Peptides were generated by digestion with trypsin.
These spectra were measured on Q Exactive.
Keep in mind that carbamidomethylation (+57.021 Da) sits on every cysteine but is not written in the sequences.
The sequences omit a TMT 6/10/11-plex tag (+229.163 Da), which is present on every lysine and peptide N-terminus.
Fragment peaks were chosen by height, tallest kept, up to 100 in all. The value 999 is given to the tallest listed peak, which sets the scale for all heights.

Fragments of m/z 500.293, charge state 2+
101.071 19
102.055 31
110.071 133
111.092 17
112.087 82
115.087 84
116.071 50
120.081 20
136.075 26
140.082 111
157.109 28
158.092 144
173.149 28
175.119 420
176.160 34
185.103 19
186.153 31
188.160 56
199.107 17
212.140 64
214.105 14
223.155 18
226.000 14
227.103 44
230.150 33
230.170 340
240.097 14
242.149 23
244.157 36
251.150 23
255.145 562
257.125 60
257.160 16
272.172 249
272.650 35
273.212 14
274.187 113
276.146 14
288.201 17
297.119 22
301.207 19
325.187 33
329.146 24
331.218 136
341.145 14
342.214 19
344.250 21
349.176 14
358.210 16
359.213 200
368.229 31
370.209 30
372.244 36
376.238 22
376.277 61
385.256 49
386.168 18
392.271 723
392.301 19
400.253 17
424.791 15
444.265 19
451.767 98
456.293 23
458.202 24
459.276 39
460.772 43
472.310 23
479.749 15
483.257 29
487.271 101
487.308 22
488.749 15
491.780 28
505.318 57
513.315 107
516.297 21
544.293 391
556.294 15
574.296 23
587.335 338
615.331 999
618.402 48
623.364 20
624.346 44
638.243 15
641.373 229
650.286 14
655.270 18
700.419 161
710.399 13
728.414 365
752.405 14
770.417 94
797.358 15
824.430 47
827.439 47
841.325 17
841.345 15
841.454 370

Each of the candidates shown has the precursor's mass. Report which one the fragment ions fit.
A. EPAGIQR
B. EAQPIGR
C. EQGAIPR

EQGAIPR (C). b and y ions matched in the spectrum: 3 for A, 3 for B and 12 for C.

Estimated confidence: 0.99
Interpreted peaks: [(175.12, "y(1) +R"), (272.17, "y(2) +P"), (385.26, "y(3) +I"), (456.29, "y(4) +A"), (513.32, "y(5) +G"), (257.16, "y(5)^2"), (641.37, "y(6) +Q"), (359.21, "b(1) +E"), (487.27, "b(2) +Q"), (544.29, "b(3) +G"), (615.33, "b(4) +A"), (728.41, "b(5) +I"), (157.11, "y(1)-H2O"), (158.09, "y(1)-NH3"), (255.15, "y(2)-NH3"), (368.23, "y(3)-NH3"), (624.35, "y(6)-NH3"), (710.40, "b(5)-H2O"), (331.22, "a(1)"), (459.28, "a(2)"), (516.30, "a(3)"), (587.34, "a(4)"), (700.42, "a(5)"), (491.78, "p-NH3^2"), (242.15, "internal GAI"), (257.13, "internal QGA"), (370.21, "internal QGAI"), (101.07, "immonium Q"), (102.06, "immonium E"), (112.09, "immonium R-NH3"), (230.17, "whole tag")]